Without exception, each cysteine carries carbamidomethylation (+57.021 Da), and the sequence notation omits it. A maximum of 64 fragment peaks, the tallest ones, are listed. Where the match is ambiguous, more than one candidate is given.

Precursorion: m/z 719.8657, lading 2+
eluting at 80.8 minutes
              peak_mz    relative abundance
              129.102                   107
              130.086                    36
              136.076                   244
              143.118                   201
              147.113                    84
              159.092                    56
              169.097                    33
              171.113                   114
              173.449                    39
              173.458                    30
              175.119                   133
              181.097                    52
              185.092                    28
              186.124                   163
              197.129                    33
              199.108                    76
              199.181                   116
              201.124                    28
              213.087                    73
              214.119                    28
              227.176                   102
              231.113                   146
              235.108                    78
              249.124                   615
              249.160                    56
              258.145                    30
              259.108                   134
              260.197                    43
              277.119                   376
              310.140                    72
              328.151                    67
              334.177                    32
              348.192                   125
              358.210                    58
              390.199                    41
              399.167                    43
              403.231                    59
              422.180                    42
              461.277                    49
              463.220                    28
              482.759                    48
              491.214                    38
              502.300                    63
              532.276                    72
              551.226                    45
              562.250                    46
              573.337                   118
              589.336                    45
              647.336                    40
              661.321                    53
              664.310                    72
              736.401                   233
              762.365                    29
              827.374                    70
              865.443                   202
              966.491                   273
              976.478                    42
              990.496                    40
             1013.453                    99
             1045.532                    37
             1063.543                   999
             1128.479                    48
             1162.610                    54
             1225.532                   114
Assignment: EFVPTEYAVVER (99%)
Modified residues: none
Chemical formula: C66H99N15O21
Calculated mass: 1437.7140 Da
Error: +2.0 ppm
Explained intensity: 69%
Cleavages seen: 9 of 11
Protein: ABC transporter, substrate-binding protein, family 5 (HMPREF0397_1636, D5REK1)
Precursor neutral mass: 1437.717 Da
Order not fixed by the main ion series: E1-F2, V10-E11
Explained peaks: 136.076 is imm. Y; 143.118 is int. AV-28; 171.113 is int. AV; 175.119 is y1; 181.097 is int. PT-18; 197.129 is int. VP; 199.108 is int. PT; 235.108 is int. YA; 249.124 is a2; 259.108 is b2-18; 277.119 is b2; 310.140 is int. PTE-18; 328.151 is int. PTE; 334.177 is int. YAV; 348.192 is a3; 403.231 is y3; 463.220 is int. EYAV; 491.214 is int. PTEY; 502.300 is y4; 532.276 is y9(2+); 562.250 is int. PTEYA; 573.337 is y5; 661.321 is int. PTEYAV; 736.401 is y6; 865.443 is y7; 966.491 is y8; 1045.532 is y9-18; 1063.543 is y9; 1162.610 is y10

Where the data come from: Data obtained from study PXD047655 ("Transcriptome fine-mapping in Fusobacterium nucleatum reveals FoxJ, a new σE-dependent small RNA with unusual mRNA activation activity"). The sample was obtained from Fusobacterium nucleatum subsp. nucleatum ATCC 23726. Digest: trypsin. The instrument in this experiment was Orbitrap Fusion; ions were fragmented by HCD.